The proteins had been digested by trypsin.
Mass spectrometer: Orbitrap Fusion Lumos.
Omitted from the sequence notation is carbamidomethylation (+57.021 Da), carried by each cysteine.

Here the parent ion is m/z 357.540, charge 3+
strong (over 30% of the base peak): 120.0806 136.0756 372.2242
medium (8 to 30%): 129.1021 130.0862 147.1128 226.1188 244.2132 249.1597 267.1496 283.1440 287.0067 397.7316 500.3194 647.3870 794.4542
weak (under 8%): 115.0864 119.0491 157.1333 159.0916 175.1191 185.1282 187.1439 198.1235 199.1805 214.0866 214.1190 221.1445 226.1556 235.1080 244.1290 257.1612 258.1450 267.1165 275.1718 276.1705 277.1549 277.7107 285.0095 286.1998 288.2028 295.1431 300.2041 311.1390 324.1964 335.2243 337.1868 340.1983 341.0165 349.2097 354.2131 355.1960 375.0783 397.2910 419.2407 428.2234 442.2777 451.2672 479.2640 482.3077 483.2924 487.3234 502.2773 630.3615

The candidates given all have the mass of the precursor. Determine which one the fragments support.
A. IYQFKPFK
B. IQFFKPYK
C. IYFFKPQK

The answer is C.

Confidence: 99%
Ions assigned:
120.08  imm F
129.10  y(1)-H2O+
130.09  y(1)-NH3+
136.08  imm Y
147.11  y(1)+
198.12  internal PQ-CO
226.12  internal PQ
226.16  internal KP
249.16  a(2)+
257.16  y(2)-H2O+
258.15  y(2)-NH3+
267.15  internal FF-CO
275.17  y(2)+
276.17  internal FK
277.15  b(2)+
283.14  internal YF-CO
295.14  internal FF
311.14  internal YF
324.20  y(5)++
354.21  y(3)-H2O+
355.20  y(3)-NH3+
372.22  y(3)+
397.73  y(6)++
479.26  y(7)++
482.31  y(4)-H2O+
483.29  y(4)-NH3+
500.32  y(4)+
630.36  y(5)-NH3+
647.39  y(5)+
794.45  y(6)+